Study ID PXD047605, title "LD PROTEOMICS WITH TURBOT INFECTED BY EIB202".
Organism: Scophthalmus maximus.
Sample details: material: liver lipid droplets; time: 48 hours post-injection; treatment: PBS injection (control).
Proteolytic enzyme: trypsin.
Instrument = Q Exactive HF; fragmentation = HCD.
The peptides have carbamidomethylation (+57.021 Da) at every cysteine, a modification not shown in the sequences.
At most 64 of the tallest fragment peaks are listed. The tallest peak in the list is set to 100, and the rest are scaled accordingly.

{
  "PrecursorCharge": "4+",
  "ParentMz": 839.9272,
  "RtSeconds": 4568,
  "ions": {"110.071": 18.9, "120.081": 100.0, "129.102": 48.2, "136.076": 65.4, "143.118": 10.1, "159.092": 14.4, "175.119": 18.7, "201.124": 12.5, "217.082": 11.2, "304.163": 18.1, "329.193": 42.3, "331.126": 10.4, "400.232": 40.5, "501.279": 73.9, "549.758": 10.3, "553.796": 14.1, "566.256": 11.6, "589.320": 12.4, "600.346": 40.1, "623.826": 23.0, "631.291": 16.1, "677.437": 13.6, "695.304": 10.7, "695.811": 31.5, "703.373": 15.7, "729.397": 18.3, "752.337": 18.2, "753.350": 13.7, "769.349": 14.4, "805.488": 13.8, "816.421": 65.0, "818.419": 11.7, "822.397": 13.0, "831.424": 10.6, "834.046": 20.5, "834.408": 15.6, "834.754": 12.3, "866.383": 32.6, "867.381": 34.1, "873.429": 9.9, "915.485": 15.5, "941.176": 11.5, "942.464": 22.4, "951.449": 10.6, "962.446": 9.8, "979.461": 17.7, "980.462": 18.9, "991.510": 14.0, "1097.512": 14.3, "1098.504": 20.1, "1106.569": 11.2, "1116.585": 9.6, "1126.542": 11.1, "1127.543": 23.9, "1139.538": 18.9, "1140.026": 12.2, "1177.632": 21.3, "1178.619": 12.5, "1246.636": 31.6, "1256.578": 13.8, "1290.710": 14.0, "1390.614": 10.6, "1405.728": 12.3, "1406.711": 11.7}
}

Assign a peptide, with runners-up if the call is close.
VLHTLLGAGEDALDFSQDVEPSFVSEVTAPGR, probability 0.90

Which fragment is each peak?
y1 +R at 175.119 | y3 +PG at 329.193 | y4 +A at 400.232 | y5 +T at 501.279 | y6 +V at 600.346 | y7 +E at 729.397 | y8 +S at 816.421 | y9 +V at 915.485 | y12 +PSF at 1246.636 | y12(2+) at 623.826 | b6 at 677.437 | b8 +GA at 805.488 | b11 +GED at 1106.569 | b11(2+) at 553.796 | b12 +A at 1177.632 | b12(2+) at 589.320 | b13 +L at 1290.710 | b14 +D at 1405.728 | b14(2+) at 703.373 | b19(2+) at 991.510 | b22-17(2+) at 1139.538 | internal VT at 201.124 | internal SE at 217.082 | internal SQD at 331.126 | immonium H at 110.071 | immonium F at 120.081